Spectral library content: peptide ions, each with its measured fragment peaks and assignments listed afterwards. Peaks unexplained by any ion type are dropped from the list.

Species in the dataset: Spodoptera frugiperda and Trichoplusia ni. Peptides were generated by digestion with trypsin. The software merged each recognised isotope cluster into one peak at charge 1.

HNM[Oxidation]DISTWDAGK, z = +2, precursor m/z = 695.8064
110.072;100 "immonium H"
129.102;29 "y1-H2O"
130.086;13 "y1-NH3"
147.113;21 "y1"
159.092;14 "immonium W"
186.124;10 "y2-H2O"
187.108;3 "y2-NH3"
204.134;34 "y2"
224.114;5 "a2"
235.083;9 "b2-NH3"
252.109;33 "b2"
262.086;3 "NM[Oxidation] internal"
275.171;38 "y3"
302.113;5 "WD internal"
376.154;2 "M[Oxidation]DI internal"
377.112;5 "NM[Oxidation]D internal"
390.198;17 "y4"
403.161;3 "TWD internal"
450.173;7 "b4-CH4SO"
490.194;6 "NM[Oxidation]DI internal"
514.172;7 "b4"
563.258;5 "b5-CH4SO"
576.278;9 "y5"
599.262;4 "a5"
627.257;9 "b5"
650.288;2 "b6-CH4SO"
714.285;3 "b6"
764.356;15 "y7"
797.324;6 "b7-H2O"
815.332;5 "b7"
877.442;8 "y8"
992.469;7 "y9"
1052.440;6 "b9-CH4SO"
1075.504;9 "y10-CH4SO"
1116.442;5 "b9"
1139.505;3 "y10"
1189.550;10 "y11-CH4SO"
Conf.: 99%

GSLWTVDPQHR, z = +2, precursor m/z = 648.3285
110.072;11 "immonium H"
145.061;2 "b2"
158.092;3 "y1-NH3"
159.092;46 "immonium W"
173.129;4 "SL-CO internal"
175.119;21 "y1"
183.113;2 "SL-H2O internal"
201.123;3 "SL internal"
226.119;3 "PQ internal"
230.150;2 "a3"
240.134;13 "b3-H2O"
258.145;5 "b3"
272.177;4 "LW-CO internal"
288.135;3 "WT internal"
295.152;4 "y2-NH3"
300.171;2 "LW internal"
312.178;5 "y2"
444.223;5 "b4"
537.290;100 "y4"
652.317;8 "y5"
751.384;9 "y6"
852.432;24 "y7"
1021.488;5 "y8-NH3"
1038.513;13 "y8"
Conf.: 99%